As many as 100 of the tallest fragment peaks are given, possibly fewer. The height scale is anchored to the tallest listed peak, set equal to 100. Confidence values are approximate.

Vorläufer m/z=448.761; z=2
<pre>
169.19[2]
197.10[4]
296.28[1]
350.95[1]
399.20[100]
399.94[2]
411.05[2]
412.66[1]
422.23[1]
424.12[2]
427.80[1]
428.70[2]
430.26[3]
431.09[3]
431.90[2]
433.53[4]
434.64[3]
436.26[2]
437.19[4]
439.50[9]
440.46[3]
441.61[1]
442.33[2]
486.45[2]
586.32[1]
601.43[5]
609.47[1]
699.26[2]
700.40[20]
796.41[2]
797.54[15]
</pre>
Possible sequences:
1) VPVDVAYK(+6) [0.99]
Modifications: a heavy SILAC label on K8
Molecular formula: C36[13C]6H67N9O12
Theoretical neutral mass: 895.5110 Da
Cleavages seen: 3 of 7
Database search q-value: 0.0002
Source protein: Plectin (Plec, Q9QXS1)
Taxon: Mus musculus
Measured neutral mass: 895.507 Da
Residues whose order the peaks leave open: D4-K8
Peaks accounted for:
169.19 → a_2
197.10 → b_2
399.20 → y_7(2+)
439.50 → precursor-H2O(2+)
601.43 → y_5
700.40 → y_6
797.54 → y_7

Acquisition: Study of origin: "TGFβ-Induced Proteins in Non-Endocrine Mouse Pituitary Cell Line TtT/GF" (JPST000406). Sample species: Mus musculus. Experimental condition: strain: TtT/GF; material: cultured cells; silac mix: vehicle (light) and TGFβ (heavy); fraction: fraction 13. Protease for the digest: trypsin. Instrument for these spectra: LTQ Orbitrap. Expect fragment mass errors of up to 0.5 m/z.